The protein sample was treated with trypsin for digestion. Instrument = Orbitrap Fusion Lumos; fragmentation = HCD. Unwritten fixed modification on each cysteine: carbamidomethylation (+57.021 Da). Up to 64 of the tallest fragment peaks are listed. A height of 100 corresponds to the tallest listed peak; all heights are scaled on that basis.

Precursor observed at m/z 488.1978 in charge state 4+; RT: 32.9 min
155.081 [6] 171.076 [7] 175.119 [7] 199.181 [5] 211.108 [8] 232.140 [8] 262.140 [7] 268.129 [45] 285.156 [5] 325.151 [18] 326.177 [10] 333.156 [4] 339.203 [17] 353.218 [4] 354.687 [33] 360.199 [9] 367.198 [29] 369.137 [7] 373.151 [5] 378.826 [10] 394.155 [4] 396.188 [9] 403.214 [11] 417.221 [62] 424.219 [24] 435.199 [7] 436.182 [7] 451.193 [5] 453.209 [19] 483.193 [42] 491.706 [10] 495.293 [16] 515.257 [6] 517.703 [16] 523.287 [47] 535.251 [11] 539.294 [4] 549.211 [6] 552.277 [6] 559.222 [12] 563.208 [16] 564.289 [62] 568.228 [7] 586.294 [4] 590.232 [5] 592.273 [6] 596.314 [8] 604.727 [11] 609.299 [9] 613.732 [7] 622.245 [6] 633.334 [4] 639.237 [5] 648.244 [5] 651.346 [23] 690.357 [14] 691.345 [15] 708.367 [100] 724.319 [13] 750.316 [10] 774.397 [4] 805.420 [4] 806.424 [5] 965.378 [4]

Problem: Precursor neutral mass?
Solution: From (m/z − 1.00728) × 4 we get 1948.762 Da.

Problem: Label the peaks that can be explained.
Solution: 564.289 y5+; 417.221 y4+; 483.193 b8++; 563.208 b9++; 724.319 y6+; 604.727 b10-H2O++; 360.199 y3+; 232.140 y2+; 369.137 b6++; 175.119 y1+; 613.732 b10++; 590.232 b5+; 333.156 internal FGQ; 965.378 b8+

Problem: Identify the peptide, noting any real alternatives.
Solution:
  HEEGHM[Oxidation]LN[Deamidated]CTCFGQGR (95%)

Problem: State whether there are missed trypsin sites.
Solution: None.